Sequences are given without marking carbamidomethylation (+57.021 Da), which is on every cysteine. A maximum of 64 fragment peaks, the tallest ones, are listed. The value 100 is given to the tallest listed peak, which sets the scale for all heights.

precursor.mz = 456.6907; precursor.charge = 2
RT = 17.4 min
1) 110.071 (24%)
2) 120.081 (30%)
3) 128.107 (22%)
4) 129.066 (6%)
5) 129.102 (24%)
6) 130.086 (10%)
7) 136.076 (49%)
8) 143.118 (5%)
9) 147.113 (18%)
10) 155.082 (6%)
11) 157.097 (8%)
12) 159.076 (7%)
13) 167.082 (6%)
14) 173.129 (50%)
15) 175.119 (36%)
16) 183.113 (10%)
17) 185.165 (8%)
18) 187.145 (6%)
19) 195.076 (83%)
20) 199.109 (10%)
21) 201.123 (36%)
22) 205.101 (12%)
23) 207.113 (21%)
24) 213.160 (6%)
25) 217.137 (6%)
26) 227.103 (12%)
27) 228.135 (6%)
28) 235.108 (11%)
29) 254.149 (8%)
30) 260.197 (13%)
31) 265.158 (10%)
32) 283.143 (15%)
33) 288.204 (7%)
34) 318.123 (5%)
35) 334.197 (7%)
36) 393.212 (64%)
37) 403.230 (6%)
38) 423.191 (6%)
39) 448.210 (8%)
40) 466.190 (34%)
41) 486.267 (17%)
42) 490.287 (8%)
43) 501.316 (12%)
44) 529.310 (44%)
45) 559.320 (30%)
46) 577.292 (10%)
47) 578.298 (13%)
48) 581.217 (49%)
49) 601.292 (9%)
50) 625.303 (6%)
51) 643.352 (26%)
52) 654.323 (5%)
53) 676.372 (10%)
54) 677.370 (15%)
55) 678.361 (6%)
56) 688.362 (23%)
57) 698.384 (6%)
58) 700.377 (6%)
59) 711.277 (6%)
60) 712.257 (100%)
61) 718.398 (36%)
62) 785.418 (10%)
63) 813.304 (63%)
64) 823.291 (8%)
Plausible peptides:
  VTMN(+0.98)MCR, very strong, 99%
Modified residues: deamidation on N4; Formula: C34H61N11O12S3; Precursor error: +0.6 ppm; Explained intensity: 31%; Protein match: Alpha-2-macroglobulin (A2M, Q7SIH1); Location: 264-270; Species: Bos taurus; Observed mass: 911.367 Da; Stretches of unproven order: M5-C6
Assigned peaks: 175.119 y1 +R, 466.190 y3 +MC, 581.217 y4 +N(+0.98), 712.257 y5 +M, 813.304 y6 +T, 201.123 b2 +VT, 318.123 y2-NH3, 183.113 b2-H2O, 173.129 a2

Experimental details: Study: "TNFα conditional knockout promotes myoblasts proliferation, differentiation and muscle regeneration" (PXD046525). The sample analysed here came from Mus musculus. The sample: material: primary myoblasts; genotype: floxed control (Tnf flox); time: 2 days differentiation; extract: cytoplasmic protein fraction. The sample was digested using trypsin. The instrument in this experiment was Orbitrap Exploris 480; ions were fragmented by HCD.